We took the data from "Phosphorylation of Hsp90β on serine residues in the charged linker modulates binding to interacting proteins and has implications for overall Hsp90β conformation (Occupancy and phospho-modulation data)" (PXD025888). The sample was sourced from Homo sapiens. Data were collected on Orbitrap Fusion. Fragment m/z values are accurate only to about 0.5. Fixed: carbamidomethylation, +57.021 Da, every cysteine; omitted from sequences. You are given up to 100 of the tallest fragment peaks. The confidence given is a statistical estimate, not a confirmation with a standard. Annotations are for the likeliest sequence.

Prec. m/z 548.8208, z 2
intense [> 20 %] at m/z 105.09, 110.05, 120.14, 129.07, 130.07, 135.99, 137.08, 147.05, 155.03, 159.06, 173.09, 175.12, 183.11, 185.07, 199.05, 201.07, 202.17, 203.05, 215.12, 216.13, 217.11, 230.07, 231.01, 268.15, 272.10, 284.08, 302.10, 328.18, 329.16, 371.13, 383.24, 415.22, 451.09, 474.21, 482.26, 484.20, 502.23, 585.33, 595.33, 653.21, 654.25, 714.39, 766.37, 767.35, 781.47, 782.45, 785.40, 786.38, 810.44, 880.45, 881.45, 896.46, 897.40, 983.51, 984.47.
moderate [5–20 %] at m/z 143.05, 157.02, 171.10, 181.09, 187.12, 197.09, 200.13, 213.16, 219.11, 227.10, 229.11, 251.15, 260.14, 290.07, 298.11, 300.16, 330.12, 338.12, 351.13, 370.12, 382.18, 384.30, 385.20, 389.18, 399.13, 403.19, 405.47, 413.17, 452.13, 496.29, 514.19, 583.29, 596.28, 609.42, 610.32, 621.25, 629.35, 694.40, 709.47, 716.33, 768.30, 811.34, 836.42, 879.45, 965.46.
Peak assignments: 155.03: y1, 173.09: a2, 183.11: b2-H2O, 201.07: b2, 251.15: y2-NH3, 268.15: y2, 298.11: b3-H2O, 383.24: y3, 384.30: y3 iso1, 385.20: b4-H2O, 403.19: b4, 482.26: y4, 484.20: b5-H2O, 502.23: b5, 595.33: y5, 596.28: y5 iso1, 694.40: y6, 714.39: b7, 781.47: y7, 879.45: y8-NH3, 896.46: y8, 897.40: y8 iso1, 965.46: y9-H2O, 983.51: y9, 984.47: y9 iso1
Leading candidate: ISDSVLVDIK[Label:13C(6)15N(2)], 0.99
Molecular formula: C42[13C]6H85N9[15N]2O17; Monoisotopic mass: 1095.6267 Da; Source protein: T-complex protein 1 subunit epsilon (CCT5, P48643); Residues: 151-160; Neutral mass: 1095.627 Da; Residues whose order the peaks leave open: none